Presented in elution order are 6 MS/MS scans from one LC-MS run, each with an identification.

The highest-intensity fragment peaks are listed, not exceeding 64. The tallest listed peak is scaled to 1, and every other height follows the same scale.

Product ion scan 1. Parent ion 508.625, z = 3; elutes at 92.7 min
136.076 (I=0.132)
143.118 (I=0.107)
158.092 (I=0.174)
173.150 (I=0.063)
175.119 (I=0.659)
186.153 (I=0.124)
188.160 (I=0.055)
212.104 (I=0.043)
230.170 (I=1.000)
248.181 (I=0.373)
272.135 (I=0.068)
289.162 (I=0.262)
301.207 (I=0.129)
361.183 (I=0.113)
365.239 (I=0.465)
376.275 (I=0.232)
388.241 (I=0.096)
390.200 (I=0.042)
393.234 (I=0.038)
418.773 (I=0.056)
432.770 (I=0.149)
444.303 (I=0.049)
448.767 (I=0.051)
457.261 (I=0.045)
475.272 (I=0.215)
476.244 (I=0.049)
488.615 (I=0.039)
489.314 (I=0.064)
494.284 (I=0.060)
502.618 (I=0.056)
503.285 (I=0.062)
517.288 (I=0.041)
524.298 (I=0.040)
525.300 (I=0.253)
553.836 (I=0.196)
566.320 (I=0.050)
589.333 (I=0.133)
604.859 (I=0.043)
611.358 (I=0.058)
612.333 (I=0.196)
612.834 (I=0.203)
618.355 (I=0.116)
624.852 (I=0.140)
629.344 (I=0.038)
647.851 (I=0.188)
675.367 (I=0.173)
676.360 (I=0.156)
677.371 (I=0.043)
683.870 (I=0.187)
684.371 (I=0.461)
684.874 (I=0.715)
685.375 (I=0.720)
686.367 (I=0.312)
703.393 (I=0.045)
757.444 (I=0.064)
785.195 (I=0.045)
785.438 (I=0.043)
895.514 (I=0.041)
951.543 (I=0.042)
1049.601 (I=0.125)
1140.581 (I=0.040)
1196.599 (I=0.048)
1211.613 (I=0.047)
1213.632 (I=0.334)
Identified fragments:
175.119 → y1 +R
289.162 → y2 +N
566.320 → y7^2+
393.234 → b1 +[+229.1629]-Y
432.770 → b3^2+ +NK[+229.1629]
489.314 → b4^2+ +I
553.836 → b5^2+ +E
618.355 → b6^2+ +E
158.092 → y1-NH3
272.135 → y2-NH3
365.239 → a1
502.618 → p-H2O^3+
136.076 → Imm-Y
230.170 → tag ion
Rank 1: [+229.1629]-YNK[+229.1629]IEENR (0.98)
Elemental formula: C61[13C]8H112N16[15N]2O20 | Matched intensity: 33% | Bonds covered: 6 of 7 | Protein: Extracellular matrix protein 2 (ECM2, O94769) | Taxon: Homo sapiens | Precursor neutral mass: 1522.853 Da | Order not fixed by the main ion series: N2-K3

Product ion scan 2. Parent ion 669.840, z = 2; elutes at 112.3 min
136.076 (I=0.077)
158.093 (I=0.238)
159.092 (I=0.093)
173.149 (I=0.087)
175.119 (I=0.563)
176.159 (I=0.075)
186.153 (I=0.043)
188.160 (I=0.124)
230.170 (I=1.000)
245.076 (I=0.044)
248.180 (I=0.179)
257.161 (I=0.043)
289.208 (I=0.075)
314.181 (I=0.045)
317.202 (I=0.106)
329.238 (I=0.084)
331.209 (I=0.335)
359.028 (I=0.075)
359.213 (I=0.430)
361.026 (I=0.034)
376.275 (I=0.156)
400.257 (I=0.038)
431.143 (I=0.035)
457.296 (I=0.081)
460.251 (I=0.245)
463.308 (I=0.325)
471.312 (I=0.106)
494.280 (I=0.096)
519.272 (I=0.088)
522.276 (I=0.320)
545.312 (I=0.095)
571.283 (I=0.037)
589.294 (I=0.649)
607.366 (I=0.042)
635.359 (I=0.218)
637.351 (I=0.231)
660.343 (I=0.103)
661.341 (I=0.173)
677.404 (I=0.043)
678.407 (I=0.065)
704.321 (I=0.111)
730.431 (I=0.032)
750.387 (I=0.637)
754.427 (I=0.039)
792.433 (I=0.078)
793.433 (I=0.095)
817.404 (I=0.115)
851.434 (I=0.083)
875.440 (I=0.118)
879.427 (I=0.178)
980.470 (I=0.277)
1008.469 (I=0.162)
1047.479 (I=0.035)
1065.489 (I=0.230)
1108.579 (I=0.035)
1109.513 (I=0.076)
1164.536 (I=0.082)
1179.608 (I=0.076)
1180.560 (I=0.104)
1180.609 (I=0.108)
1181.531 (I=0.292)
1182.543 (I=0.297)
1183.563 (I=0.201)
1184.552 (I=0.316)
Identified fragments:
175.119 → y1 +R
331.209 → y3 +GV
460.251 → y4 +E
589.294 → y5 +E
704.321 → y6 +D
817.404 → y7 +I
980.470 → y8 +Y
359.213 → b1 +[+229.1629]-E
522.276 → b2 +Y
635.359 → b3 +I
750.387 → b4 +D
879.427 → b5 +E
1008.469 → b6 +E
1065.489 → b7 +G
158.093 → y1-NH3
257.161 → y2-NH3
314.181 → y3-NH3
571.283 → y5-H2O
1047.479 → b7-H2O
494.280 → a2
607.366 → a3
851.434 → a5
245.076 → int(DE)
431.143 → int(DEEG)
136.076 → Imm-Y
230.170 → tag ion
Rank 1: [+229.1629]-EYIDEEGVR (0.99)
Elemental formula: C55[13C]4H92N13[15N]O21 | Matched intensity: 59% | Bonds covered: 8 of 8 | Protein: Histone deacetylase complex subunit SAP130 (SAP130, Q9H0E3) | Taxon: Homo sapiens | Precursor neutral mass: 1337.665 Da | Order not fixed by the main ion series: none

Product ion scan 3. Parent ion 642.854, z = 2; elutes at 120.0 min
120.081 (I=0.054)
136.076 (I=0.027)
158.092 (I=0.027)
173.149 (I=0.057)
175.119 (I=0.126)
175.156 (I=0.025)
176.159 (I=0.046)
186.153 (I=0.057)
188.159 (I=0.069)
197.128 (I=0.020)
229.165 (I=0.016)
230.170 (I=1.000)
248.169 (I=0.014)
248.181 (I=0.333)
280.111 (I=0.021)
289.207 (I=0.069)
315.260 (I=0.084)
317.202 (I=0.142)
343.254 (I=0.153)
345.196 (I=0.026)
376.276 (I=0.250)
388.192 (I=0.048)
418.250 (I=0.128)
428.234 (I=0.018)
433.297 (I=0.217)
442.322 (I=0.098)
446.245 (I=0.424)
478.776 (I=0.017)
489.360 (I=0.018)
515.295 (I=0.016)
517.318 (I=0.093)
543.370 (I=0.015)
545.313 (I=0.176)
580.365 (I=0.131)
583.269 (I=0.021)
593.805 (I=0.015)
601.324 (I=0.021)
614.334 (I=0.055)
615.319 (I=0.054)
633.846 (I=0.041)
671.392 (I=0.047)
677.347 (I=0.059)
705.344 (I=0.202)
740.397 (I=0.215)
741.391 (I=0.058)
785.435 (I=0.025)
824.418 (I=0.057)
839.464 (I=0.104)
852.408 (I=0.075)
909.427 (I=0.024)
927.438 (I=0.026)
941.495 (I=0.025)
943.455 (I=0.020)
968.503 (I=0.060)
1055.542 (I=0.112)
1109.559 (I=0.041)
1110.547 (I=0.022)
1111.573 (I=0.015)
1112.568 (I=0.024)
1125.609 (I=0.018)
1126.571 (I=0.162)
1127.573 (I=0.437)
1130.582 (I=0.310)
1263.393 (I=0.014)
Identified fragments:
376.276 → y1 +K[+229.1629]
433.297 → y2 +G
580.365 → y3 +F
740.397 → y4 +C[+57.0215]
839.464 → y5 +V
968.503 → y6 +E
317.202 → b1 +[+229.1629]-S
446.245 → b2 +E
545.313 → b3 +V
705.344 → b4 +C[+57.0215]
852.408 → b5 +F
909.427 → b6 +G
428.234 → b2-H2O
289.207 → a1
418.250 → a2
517.318 → a3
677.347 → a4
824.418 → a5
633.846 → p-H2O^2+
120.081 → Imm-F
230.170 → tag ion
Rank 1: [+229.1629]-SEVC[+57.0215]FGK[+229.1629] (0.99)
Elemental formula: C51[13C]8H95N11[15N]2O16S | Matched intensity: 56% | Bonds covered: 6 of 6 | Protein: Guanine nucleotide-binding protein-like 3 (GNL3, Q9BVP2) | Taxon: Homo sapiens | Precursor neutral mass: 1283.693 Da | Order not fixed by the main ion series: none

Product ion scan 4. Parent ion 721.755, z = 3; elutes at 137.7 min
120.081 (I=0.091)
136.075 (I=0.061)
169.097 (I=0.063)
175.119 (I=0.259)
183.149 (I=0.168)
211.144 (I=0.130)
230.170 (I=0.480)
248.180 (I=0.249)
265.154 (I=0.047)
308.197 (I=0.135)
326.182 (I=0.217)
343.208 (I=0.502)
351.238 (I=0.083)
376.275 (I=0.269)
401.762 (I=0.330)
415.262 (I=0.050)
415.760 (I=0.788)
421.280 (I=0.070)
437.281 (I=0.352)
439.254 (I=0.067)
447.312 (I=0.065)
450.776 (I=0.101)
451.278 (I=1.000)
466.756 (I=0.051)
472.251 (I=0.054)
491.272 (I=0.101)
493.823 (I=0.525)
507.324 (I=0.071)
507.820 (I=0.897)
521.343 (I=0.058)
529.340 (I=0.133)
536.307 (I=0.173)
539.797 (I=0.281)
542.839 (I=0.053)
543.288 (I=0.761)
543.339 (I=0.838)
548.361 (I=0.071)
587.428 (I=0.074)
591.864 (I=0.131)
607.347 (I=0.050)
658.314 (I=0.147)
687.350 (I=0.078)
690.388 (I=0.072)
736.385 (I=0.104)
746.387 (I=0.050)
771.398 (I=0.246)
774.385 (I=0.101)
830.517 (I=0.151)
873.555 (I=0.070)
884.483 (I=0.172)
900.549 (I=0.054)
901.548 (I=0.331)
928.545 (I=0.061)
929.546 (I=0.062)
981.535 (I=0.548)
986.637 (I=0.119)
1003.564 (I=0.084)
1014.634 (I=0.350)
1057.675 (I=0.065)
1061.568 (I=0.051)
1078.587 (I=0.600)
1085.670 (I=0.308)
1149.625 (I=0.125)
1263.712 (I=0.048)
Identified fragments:
175.119 → y1 +R
343.208 → y3 +PA
472.251 → y4 +E
543.288 → y5 +A
658.314 → y6 +D
771.398 → y7 +L
884.483 → y8 +L
981.535 → y9 +P
491.272 → y9^2+
1078.587 → y10 +P
539.797 → y10^2+
1149.625 → y11 +A
587.428 → b1 +[+229.1629]-K[+229.1629]
351.238 → b2^2+ +N
830.517 → b3 +E
415.760 → b3^2+
901.548 → b4 +A
451.278 → b4^2+
1014.634 → b5 +L
507.820 → b5^2+
1085.670 → b6 +A
543.339 → b6^2+
591.864 → b7^2+ +P
326.182 → y3-NH3
1061.568 → y10-NH3
873.555 → a4
986.637 → a5
1057.675 → a6
169.097 → int(AP)
183.149 → int(PL-CO)
211.144 → int(PL)
308.197 → int(PPL)
421.280 → int(PPLL)
439.254 → int(PLLD)
536.307 → int(PPLLD)
607.347 → int(PPLLDA)
230.170 → tag ion
Rank 1: [+229.1629]-K[+229.1629]NEALAPPLLDAEPAR (0.99)
Elemental formula: C91[13C]8H165N23[15N]2O28 | Matched intensity: 76% | Bonds covered: 14 of 15 | Protein: Alpha-1,6-mannosyl-glycoprotein 2-beta-N-acetylglucosaminyltransferase (MGAT2, Q10469) | Taxon: Homo sapiens | Precursor neutral mass: 2162.243 Da | Order not fixed by the main ion series: P14-A15

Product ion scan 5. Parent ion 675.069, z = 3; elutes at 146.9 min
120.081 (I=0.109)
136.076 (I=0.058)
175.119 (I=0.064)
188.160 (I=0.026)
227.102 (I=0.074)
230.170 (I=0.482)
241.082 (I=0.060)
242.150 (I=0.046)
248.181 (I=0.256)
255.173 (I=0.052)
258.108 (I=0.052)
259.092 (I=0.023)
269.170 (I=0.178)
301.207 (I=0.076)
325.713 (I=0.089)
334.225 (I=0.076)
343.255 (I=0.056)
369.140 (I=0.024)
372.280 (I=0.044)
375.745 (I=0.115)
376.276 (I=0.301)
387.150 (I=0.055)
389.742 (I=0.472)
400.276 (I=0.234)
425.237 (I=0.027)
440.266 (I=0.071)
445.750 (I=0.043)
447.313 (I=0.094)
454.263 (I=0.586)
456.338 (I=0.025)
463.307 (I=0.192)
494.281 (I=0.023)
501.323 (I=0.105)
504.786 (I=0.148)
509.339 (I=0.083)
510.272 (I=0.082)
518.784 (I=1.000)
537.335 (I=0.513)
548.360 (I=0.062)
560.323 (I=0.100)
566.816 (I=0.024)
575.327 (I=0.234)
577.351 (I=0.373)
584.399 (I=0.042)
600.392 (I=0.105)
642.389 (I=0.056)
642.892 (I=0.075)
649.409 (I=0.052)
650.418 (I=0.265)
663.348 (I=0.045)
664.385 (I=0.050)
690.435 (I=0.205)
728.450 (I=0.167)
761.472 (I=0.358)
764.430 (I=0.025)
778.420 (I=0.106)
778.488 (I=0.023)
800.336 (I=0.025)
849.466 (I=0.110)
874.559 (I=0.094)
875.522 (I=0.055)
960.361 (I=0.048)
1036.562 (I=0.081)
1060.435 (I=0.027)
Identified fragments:
376.276 → y1 +K[+229.1629]
463.307 → y2 +S
577.351 → y3 +N
690.435 → y4 +I
761.472 → y5 +A
874.559 → y6 +I
301.207 → b1 +[+229.1629]-A
400.276 → b2 +V
537.335 → b3 +H
269.170 → b3^2+
650.418 → b4 +L
325.713 → b4^2+
389.742 → b5^2+ +Q
454.263 → b6^2+ +E
1036.562 → b7 +E
518.784 → b7^2+
575.327 → b8^2+ +L
560.323 → y3-NH3
445.750 → b6-NH3^2+
510.272 → b7-NH3^2+
566.816 → b8-NH3^2+
372.280 → a2
509.339 → a3
241.082 → int(EE-H2O)
242.150 → int(LQ)
258.108 → int(QE)
259.092 → int(EE)
369.140 → int(QEE-H2O)
387.150 → int(QEE)
230.170 → tag ion
Rank 1: [+229.1629]-AVHLQEELIAINSK[+229.1629] (0.99)
Elemental formula: C85[13C]8H157N21[15N]2O26 | Matched intensity: 72% | Bonds covered: 13 of 13 | Protein: Centriole and centriolar satellite protein OFD1 (OFD1, O75665) | Taxon: Homo sapiens | Precursor neutral mass: 2022.185 Da | Order not fixed by the main ion series: none

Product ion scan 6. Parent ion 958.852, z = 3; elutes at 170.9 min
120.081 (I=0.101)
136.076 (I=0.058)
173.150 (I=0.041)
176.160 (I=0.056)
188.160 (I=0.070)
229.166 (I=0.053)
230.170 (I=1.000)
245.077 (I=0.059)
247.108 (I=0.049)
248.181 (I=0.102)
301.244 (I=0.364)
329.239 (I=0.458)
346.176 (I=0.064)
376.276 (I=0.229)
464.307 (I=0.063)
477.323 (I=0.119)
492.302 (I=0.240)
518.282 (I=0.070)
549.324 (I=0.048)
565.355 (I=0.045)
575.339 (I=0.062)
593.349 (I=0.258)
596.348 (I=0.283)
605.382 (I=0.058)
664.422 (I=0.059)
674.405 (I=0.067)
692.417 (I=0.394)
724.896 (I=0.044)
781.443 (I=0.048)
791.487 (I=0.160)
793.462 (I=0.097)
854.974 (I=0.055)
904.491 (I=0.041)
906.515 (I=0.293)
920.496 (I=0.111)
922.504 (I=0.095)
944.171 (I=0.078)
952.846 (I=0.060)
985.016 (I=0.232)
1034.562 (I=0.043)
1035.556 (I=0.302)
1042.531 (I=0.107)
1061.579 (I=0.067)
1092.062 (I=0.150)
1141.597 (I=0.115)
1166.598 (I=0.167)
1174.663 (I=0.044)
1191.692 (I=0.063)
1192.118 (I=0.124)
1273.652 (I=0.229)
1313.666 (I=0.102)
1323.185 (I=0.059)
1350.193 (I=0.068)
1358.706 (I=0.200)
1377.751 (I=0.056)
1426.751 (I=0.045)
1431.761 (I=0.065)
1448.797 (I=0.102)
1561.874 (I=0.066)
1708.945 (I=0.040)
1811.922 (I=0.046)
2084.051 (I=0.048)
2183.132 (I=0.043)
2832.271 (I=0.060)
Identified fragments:
376.276 → y1 +K[+229.1629]
477.323 → y2 +T
605.382 → y3 +Q
793.462 → y5 +TS
922.504 → y6 +E
1191.692 → y8 +IR
596.348 → y8^2+
1377.751 → y10 +GE
1448.797 → y11 +A
724.896 → y11^2+
1561.874 → y12 +L
781.443 → y12^2+
1708.945 → y13 +F
854.974 → y13^2+
920.496 → y14^2+ +M
985.016 → y15^2+ +E
2084.051 → y16 +D
1042.531 → y16^2+
1141.597 → y18^2+ +VV
1192.118 → y19^2+ +T
1273.652 → y20^2+ +Y
329.239 → b1 +[+229.1629]-V
492.302 → b2 +Y
593.349 → b3 +T
692.417 → b4 +V
791.487 → b5 +V
906.515 → b6 +D
1035.556 → b7 +E
1166.598 → b8 +M
1313.666 → b9 +F
1426.751 → b10 +L
2183.132 → b17
1092.062 → b17^2+
904.491 → y6-H2O
1061.579 → y7-NH3
1174.663 → y8-NH3
1431.761 → y11-NH3
575.339 → b3-H2O
674.405 → b4-H2O
301.244 → a1
464.307 → a2
565.355 → a3
664.422 → a4
952.846 → p-H2O^3+
245.077 → int(DE)
120.081 → Imm-F
136.076 → Imm-Y
230.170 → tag ion
Rank 1: [+229.1629]-VYTVVDEMFLAGEIRETSQTK[+229.1629] (0.99)
Elemental formula: C122[13C]8H210N28[15N]2O40S | Matched intensity: 86% | Bonds covered: 18 of 20 | Protein: AP-2 complex subunit sigma (AP2S1, P53680) | Taxon: Homo sapiens | Precursor neutral mass: 2873.534 Da | Order not fixed by the main ion series: G12-E13, I14-R15

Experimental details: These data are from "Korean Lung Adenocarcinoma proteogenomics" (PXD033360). The sample comes from Homo sapiens. Enzyme: trypsin. Fragment spectra were generated by HCD and measured on Q Exactive.